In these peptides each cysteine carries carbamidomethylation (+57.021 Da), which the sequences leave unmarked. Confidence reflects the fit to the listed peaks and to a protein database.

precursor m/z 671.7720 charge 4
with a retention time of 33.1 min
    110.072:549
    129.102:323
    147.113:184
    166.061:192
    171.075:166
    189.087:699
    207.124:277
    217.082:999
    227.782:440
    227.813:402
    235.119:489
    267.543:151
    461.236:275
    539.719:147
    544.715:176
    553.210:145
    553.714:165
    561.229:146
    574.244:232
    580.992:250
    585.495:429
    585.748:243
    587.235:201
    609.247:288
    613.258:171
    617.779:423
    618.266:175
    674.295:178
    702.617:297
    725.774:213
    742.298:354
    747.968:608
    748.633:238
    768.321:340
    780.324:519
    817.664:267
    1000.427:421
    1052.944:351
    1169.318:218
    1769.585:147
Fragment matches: 147.113 -> y1, 461.236 -> y4, 1000.427 -> y9, 617.779 -> y11++, 768.321 -> y14++, 747.968 -> y20+++, 780.324 -> y21+++, 585.495 -> y21++++, 217.082 -> b2, 725.774 -> b13++, 129.102 -> y1-H2O, 189.087 -> a2, 207.124 -> PH-CO internal, 235.119 -> PH internal, 110.072 -> immonium H, 585.748 -> y21++++ isotope
Top candidate: SEEPHSEESHGDEPHGEESHGQEK, probable
Modified residues: none; Formula: C107H154N34O48; Calculated mass: 2683.0655 Da; Bonds covered: 8 of 23; Precursor neutral mass: 2683.059 Da

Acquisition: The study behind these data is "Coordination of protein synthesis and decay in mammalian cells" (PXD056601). This sample is of Mus musculus origin. The study asks how changes in global protein synthesis rates alter protein degradation and dilution rates in mammalian cells. It combines live-cell imaging and modelling with label-free proteomics of mouse fibroblasts (NIH/3T3) and mouse embryonic stem cells (CGR8) treated with cycloheximide or DMSO vehicle. The protein sample was treated with trypsin for digestion. Mass spectrometer: Orbitrap Exploris 480. Fragmentation method: HCD.